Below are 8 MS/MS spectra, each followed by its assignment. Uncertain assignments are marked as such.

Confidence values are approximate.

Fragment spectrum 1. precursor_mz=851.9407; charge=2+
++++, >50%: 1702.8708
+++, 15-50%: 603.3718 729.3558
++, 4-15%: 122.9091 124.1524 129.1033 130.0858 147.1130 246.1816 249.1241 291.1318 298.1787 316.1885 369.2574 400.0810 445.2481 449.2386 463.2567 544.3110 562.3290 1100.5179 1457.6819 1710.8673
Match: RLVPHPNSYFMDVK
Confidence: 90%
Annotated peaks: 129.10: y1-H2O; 130.09: y1-NH3; 147.11: y1; 246.18: y2; 369.26: b3; 603.37: b5; 729.36: b12(2+); 1100.52: y9; 1457.68: b12; 1702.87: p

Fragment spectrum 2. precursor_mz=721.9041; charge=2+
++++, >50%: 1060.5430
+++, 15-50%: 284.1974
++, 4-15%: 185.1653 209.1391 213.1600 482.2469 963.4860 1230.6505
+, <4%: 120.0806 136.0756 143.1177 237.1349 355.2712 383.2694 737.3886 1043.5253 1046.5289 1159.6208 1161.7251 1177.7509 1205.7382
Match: LVAVPPELFQSSR
Confidence: 90%
Annotated peaks: 120.08: imm(F); 185.17: a2; 213.16: b2; 284.20: b3; 355.27: a4; 383.27: b4; 482.25: y8(2+); 737.39: y6; 963.49: y8; 1043.53: y9-NH3; 1060.54: y9; 1159.62: y10; 1230.65: y11

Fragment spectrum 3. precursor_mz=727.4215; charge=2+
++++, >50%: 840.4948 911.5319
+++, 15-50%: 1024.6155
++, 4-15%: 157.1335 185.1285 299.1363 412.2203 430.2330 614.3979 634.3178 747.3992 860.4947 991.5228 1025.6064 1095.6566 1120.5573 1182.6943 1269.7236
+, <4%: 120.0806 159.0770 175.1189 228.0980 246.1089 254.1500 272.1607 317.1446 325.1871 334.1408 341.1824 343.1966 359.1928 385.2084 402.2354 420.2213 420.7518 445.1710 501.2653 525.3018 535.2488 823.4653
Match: LASSALAPEAAALLR
Confidence: 99%
Annotated peaks: 157.13: a2; 159.08: int. AS; 175.12: y1; 185.13: b2; 228.10: int. ASS-H2O; 246.11: int. ASS; 254.15: b3-H2O; 272.16: b3; 317.14: int. ASSA; 341.18: b4-H2O; 343.20: int. SALA; 359.19: b4; 402.24: a5; 412.22: b5-H2O; 420.75: y8(2+); 430.23: b5; 525.30: b6-H2O; 614.40: y6; 823.47: y8-NH3; 840.49: y8; 911.53: y9; 1024.62: y10; 1095.66: y11; 1182.69: y12; 1269.72: y13

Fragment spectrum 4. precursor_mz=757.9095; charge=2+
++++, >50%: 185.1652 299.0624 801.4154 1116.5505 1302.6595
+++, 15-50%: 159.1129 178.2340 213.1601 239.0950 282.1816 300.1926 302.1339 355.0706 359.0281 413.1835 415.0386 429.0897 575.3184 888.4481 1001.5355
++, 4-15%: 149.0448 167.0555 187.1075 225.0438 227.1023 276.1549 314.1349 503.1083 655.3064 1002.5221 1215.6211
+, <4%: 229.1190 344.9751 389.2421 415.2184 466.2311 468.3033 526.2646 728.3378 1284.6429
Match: IVSVDLSPEWLEK
Confidence: 99%
Annotated peaks: 159.11: int. VS-CO; 185.17: a2; 187.11: int. VS; 213.16: b2; 227.10: int. PE; 229.12: int. DL; 276.15: y2; 282.18: b3-H2O; 300.19: b3; 302.13: int. SVD; 314.13: int. SPE; 389.24: y3; 413.18: int. PEW; 415.22: int. SVDL; 526.26: int. PEWL; 575.32: y4; 655.31: int. PEWLE; 801.42: y6; 888.45: y7; 1001.54: y8; 1116.55: y9; 1215.62: y10; 1284.64: y11-H2O; 1302.66: y11

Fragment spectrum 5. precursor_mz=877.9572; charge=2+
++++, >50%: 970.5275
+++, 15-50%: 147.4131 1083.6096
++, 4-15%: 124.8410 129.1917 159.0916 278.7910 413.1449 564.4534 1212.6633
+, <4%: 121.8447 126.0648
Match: WDQLELPNTLELQR
Confidence: 60%
Annotated peaks: 159.09: imm(W); 413.14: b3-NH3; 970.53: y8; 1083.61: y9; 1212.66: y10

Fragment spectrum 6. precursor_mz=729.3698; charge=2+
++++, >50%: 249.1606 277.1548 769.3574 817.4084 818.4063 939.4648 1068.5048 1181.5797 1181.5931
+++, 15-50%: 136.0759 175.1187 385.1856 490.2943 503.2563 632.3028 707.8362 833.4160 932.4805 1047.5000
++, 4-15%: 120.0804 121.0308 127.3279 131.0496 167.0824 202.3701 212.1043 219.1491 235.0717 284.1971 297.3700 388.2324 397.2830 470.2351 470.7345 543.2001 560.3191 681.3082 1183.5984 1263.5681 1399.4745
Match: YLLEGLHEDVNR
Confidence: 99%
Annotated peaks: 136.08: imm(Y); 175.12: y1; 249.16: a2; 277.15: b2; 385.19: y6(2+); 388.23: y3; 470.24: y8(2+); 470.73: y8(2+) isotope; 503.26: y4; 632.30: y5; 769.36: y6; 939.46: y8; 1068.50: y9; 1181.59: y10

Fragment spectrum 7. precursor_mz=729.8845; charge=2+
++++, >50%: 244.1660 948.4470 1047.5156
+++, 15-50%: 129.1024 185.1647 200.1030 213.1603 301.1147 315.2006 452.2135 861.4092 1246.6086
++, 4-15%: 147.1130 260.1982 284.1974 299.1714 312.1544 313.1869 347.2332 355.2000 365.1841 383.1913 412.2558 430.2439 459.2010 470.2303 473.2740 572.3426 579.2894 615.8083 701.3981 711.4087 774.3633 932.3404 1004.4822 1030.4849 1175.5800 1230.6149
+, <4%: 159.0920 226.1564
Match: VLAQVSC[Carbamidomethyl]EVTQPK
Confidence: 99%
Annotated peaks: 129.10: y1-H2O; 147.11: y1; 185.16: a2; 200.10: int. AQ; 213.16: b2; 226.16: y2-H2O; 244.17: y2; 284.20: b3; 299.17: int. AQV; 313.19: int. LAQ; 355.20: y3-NH3; 412.26: b4; 473.27: y4; 572.34: y5; 579.29: y10-H2O(2+); 861.41: y7; 948.45: y8; 1030.48: y9-NH3; 1047.52: y9; 1175.58: y10; 1246.61: y11

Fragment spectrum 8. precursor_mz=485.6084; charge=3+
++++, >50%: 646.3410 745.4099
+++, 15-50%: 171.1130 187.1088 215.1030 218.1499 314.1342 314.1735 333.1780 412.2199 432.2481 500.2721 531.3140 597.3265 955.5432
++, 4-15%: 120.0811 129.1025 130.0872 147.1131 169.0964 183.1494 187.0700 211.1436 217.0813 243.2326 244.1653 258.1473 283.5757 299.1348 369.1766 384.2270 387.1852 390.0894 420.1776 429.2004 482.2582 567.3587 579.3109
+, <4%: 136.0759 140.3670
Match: VAISEPLVDVVDAK
Confidence: 99%
Annotated peaks: 129.10: y1-H2O; 130.09: y1-NH3; 147.11: y1; 171.11: b2; 183.15: int. PL-CO; 187.07: int. DA; 187.11: int. VD-CO; 211.14: int. PL; 215.10: int. VD; 217.08: int. SE; 218.15: y2; 314.13: int. SEP; 314.17: int. VDV; 333.18: y3; 429.20: int. DVVD; 432.25: y4; 482.26: b5-H2O; 500.27: b5; 531.31: y5; 579.31: b6-H2O; 597.33: b6; 646.34: y6; 745.41: y7; 955.54: y9

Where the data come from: The study covers Spodoptera frugiperda and Trichoplusia ni. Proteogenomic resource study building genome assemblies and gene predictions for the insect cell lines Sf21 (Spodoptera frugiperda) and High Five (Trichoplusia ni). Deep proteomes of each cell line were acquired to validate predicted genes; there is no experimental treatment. Enzyme used for proteolysis: trypsin. Fragments with a clear isotope pattern were recalculated as singly charged ions.